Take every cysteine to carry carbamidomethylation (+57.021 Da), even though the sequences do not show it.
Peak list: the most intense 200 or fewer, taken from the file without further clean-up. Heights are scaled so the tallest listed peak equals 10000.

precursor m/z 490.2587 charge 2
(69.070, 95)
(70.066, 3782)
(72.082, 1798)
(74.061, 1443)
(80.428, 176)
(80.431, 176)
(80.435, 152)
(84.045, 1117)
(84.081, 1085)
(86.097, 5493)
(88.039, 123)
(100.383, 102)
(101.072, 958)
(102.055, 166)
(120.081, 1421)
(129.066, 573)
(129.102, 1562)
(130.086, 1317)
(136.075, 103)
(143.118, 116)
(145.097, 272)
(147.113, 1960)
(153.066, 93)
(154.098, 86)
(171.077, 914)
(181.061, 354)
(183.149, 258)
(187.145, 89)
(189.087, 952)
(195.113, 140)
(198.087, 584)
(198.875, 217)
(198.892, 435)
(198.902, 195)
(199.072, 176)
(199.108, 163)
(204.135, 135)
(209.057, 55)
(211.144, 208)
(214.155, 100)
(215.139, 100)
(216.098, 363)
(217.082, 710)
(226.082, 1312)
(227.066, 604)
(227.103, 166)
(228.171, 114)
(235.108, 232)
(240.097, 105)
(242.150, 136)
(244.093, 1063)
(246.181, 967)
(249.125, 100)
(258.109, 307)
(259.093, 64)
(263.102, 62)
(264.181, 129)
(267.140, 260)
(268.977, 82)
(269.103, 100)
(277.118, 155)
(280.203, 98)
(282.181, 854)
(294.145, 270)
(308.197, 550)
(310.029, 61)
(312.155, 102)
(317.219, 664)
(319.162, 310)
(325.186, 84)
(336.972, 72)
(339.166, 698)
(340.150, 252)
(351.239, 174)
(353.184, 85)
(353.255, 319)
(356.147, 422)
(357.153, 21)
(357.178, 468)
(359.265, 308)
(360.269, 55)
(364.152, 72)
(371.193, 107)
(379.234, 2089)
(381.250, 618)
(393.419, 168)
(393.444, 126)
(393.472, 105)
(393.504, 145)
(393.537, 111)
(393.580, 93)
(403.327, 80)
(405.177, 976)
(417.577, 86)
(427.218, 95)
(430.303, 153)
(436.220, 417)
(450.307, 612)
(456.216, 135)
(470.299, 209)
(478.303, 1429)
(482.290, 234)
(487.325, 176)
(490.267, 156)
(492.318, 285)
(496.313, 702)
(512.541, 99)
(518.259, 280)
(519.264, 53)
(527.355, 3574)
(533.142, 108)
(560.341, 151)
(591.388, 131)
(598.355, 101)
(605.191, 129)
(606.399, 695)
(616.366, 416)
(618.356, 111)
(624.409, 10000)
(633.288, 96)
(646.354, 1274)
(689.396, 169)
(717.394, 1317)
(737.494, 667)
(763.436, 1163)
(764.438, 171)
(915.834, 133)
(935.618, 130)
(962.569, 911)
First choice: TDFEQIVK
Estimated probability: 0.99
Lower-ranked matches: none
Chemical formula: C44H70N10O15
Theoretical neutral mass: 978.5022 Da
Intensity explained: 35%
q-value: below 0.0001
Measured neutral mass: 978.503 Da
Assigned peaks: imm. L/I (86.10), y1 (147.11), imm. V (72.08), y1-18 (129.10), a1 (74.06), imm. F (120.08), y1-17 (130.09), y6 (763.44), imm. E-18 (84.05), imm. K-17 (84.08), int(FEQ) (405.18), y2 (246.18), imm. Q (101.07), a2 (189.09), b2 (217.08), y5 (616.37), y3 (359.27), int(FEQI) (518.26), y4-17 (470.30), b2-18 (199.07), y4 (487.33), y6 M+1 (764.44), imm. E (102.06), imm. D (88.04), y2-18 (228.17), int(EQI) (371.19), y5-18 (598.36), int(EQI-18) (353.18), b3 (364.15), y3 M+1 (360.27), int(FEQI) M+1 (519.26)
Further peaks fit a co-eluting peptide: QDLPPLAVK (2+), giving b2 (244.09), y3 (317.22), b3 (357.18), y4 (430.30), y5 (527.36), y6 (624.41), y7 (737.49)

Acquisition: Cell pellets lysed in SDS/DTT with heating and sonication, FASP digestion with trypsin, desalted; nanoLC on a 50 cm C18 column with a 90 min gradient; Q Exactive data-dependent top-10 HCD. Sample details: organism: Treponema phagedenis; material: cell pellet. Proteolysis: trypsin. Which instrument? Q Exactive.